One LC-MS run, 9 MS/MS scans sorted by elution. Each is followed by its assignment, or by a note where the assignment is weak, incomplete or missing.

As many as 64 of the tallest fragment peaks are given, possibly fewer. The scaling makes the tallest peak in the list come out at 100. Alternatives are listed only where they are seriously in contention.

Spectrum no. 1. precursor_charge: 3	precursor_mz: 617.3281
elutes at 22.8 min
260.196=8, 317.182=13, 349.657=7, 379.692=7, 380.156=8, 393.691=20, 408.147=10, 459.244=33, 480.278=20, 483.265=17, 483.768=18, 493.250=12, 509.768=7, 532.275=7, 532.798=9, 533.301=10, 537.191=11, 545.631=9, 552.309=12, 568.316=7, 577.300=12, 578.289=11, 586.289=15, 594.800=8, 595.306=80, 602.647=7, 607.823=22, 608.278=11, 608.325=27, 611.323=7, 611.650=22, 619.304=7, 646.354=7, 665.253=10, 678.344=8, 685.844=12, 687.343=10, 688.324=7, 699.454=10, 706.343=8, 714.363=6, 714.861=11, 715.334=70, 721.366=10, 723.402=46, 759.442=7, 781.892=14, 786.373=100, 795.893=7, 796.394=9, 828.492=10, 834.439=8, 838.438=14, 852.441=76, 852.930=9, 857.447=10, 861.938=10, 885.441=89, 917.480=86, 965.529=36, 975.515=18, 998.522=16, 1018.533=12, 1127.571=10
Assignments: no assignments
Best candidate: none found
Seems to contain ions of: SKTPVLDNFGR, 2+, precursor 617.33. Ions: b3 317.182, y4 493.250, y5 608.278, y6 721.366, y8 917.480, y9 1018.533

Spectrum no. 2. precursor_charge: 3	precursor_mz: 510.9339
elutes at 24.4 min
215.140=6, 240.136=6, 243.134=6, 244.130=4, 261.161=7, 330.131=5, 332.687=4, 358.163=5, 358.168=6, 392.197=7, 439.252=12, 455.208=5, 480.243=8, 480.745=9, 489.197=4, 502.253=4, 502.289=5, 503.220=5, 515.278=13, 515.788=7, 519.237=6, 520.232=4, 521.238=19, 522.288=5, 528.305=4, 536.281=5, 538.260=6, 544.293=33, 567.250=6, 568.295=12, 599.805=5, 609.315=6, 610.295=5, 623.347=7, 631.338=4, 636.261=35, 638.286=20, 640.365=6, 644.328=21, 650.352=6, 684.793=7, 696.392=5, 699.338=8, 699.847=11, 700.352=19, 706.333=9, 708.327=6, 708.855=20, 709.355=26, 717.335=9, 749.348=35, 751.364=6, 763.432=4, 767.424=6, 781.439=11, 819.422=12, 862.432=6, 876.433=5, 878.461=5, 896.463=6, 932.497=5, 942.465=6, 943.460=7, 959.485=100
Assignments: no assignments
Best candidate: not identified
Seems to contain ions of: LEAEKPIIDEMNK, 3+, precursor 510.60. Ions: b2 243.134, y3 392.197, y4 521.238, y5 636.261, y6 749.348, y7 862.432, y8 959.485

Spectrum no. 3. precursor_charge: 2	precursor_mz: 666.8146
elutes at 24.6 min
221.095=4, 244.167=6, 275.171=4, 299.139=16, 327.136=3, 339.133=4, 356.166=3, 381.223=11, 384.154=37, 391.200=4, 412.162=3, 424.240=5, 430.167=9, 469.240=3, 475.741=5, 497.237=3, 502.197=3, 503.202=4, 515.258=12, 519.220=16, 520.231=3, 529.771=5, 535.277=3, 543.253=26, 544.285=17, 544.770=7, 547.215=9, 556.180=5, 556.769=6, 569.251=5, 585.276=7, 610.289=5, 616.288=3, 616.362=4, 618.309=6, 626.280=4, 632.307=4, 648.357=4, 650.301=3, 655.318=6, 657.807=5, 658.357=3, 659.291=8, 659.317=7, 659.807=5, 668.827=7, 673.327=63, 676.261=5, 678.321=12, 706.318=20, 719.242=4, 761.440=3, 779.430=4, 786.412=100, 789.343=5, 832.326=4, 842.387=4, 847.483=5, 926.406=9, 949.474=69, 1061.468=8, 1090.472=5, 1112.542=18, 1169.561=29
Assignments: no assignments
Best candidate: unassigned

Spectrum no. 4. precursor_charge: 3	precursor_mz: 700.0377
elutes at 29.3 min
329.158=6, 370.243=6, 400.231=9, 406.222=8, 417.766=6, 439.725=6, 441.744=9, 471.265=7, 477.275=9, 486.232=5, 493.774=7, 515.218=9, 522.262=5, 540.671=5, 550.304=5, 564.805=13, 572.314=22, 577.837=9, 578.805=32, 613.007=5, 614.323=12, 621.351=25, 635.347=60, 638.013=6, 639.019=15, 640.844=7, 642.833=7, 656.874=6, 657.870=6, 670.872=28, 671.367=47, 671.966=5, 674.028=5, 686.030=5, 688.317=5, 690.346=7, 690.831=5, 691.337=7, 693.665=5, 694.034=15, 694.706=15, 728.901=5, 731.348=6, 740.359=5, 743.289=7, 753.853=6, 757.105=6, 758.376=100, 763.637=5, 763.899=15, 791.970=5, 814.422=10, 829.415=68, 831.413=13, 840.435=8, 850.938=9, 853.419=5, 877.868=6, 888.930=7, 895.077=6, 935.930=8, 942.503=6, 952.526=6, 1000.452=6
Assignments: no assignments
Best candidate: unknown

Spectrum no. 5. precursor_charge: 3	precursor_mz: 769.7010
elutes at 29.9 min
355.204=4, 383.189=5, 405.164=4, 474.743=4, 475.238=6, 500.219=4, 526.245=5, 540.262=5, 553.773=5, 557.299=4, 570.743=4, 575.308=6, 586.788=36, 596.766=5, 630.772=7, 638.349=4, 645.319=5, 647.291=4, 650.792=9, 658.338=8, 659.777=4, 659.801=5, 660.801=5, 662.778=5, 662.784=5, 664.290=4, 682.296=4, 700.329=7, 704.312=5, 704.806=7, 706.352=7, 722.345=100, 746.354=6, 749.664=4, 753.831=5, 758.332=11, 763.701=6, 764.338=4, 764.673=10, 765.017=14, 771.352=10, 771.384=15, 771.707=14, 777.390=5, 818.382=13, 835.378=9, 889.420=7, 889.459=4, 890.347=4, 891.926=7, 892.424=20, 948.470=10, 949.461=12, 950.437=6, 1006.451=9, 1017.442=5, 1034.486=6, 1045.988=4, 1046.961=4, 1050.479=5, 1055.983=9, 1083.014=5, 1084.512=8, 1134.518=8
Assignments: no assignments
Best candidate: no reliable match

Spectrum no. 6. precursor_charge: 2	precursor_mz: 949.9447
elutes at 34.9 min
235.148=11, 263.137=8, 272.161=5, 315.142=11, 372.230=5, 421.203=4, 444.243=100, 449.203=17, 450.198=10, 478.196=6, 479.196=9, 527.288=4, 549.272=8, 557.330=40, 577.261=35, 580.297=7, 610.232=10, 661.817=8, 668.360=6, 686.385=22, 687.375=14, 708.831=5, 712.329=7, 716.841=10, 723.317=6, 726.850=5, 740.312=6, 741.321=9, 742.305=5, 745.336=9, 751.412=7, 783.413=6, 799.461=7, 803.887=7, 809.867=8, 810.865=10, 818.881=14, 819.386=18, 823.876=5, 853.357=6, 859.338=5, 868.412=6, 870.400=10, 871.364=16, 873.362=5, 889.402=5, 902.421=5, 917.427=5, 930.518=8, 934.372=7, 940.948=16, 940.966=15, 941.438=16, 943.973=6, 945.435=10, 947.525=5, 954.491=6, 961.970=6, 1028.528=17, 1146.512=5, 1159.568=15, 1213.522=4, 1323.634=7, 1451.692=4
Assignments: no assignments
Best candidate: unidentified

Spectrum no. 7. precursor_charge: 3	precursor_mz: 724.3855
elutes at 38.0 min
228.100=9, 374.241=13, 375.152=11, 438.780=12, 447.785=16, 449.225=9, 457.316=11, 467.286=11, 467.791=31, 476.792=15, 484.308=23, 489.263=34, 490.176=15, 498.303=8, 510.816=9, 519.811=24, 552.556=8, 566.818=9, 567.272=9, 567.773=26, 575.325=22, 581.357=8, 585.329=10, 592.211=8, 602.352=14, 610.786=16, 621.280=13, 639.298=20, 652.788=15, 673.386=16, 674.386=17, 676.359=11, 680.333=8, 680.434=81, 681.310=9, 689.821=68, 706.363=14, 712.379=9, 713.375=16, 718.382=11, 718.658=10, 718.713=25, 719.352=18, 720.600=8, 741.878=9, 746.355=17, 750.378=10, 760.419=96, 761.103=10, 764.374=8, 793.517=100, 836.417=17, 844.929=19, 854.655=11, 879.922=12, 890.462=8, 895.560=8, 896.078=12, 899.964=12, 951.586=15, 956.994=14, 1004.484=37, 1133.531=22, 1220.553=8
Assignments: no assignments
Best candidate: unidentified

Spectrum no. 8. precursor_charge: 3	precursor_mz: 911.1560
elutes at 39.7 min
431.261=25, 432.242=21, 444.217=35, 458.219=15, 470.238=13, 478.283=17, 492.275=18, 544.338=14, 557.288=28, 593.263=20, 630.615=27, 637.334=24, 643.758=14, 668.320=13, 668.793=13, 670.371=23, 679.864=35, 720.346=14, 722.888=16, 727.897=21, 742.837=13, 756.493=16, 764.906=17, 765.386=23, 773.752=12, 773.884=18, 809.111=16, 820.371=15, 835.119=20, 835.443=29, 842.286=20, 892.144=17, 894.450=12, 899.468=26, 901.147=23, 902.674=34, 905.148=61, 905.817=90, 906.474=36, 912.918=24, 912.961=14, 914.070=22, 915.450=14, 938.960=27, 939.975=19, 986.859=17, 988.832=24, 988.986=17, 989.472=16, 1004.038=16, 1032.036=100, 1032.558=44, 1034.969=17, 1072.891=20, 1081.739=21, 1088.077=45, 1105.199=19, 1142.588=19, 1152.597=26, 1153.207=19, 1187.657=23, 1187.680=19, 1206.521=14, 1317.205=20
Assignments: no assignments
Best candidate: no peptide assigned

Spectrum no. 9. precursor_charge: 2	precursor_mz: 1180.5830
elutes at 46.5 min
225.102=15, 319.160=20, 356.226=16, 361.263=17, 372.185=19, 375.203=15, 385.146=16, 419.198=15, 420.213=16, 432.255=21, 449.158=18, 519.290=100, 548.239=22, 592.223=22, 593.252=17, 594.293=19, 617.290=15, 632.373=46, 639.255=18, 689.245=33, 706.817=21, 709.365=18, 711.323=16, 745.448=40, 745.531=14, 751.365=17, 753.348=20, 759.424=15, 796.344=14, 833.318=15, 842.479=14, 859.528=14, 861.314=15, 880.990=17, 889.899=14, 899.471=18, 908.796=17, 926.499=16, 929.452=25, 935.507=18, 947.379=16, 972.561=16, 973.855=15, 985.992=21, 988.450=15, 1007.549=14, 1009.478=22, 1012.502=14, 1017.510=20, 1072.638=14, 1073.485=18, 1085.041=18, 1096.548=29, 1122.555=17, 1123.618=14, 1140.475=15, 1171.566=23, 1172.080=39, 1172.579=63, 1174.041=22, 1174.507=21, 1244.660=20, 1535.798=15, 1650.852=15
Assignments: no assignments
Best candidate: no reliable match

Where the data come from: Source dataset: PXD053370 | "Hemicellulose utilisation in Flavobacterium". The origin of the sample is Flavobacterium sp. F52. Sample conditions: strain: DSM2064 (UW101); material: whole cells; medium: minimal A medium with xyloglucan. The proteins underwent trypsin digestion. For these measurements the instrument was Orbitrap Fusion.